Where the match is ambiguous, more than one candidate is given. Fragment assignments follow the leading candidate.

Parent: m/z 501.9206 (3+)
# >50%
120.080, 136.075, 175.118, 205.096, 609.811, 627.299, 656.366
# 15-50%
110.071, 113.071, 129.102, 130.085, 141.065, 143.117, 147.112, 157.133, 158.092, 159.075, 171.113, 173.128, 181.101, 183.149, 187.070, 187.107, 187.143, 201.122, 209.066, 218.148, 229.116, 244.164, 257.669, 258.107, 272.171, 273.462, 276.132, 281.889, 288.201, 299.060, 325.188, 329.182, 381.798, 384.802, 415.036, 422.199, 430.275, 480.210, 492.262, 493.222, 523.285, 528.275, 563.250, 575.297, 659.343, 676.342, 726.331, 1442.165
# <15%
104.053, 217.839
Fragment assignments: imm(Y) = 136.075 | y(1)-NH3 = 158.092 | a(2) = 159.075 | y(1) = 175.118 | b(2) = 187.070 | y(2) = 288.201 | y(4) = 430.275 | y(9) 2+ = 528.275 | internal-YQRD = 563.250 | y(10) 2+ = 609.811 | y(6) = 656.366 | y(11) 2+ = 659.343
Rank 1: ADVYQRDPEAAIR
Match confidence: high
Close rivals: nothing close
PTMs: none; Calculated mass: 1502.7478 Da; Matched intensity: 34%; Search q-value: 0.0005; Protein match: Membrane-bound lytic murein transglycosylase C (mltC, A0A0K2GB66); Protein positions: 56-68; Neutral mass: 1502.740 Da; Stretches of unproven order: A1-D2, Q5-D7, P8-E9

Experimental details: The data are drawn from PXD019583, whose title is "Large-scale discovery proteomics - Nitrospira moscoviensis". Source organism: Nitrospira moscoviensis. Sample details: run type: fraction series; strain: M-1; genome: NZ_CP011801.1; material: cells; medium: NOB mineral salts medium with nitrite; setting: membrane bioreactor, steady state; extract: soluble protein fraction, high pH reversed-phase fractionated; fraction: high pH fraction 2. The enzyme used for digestion was trypsin. Source instrument: Q Exactive.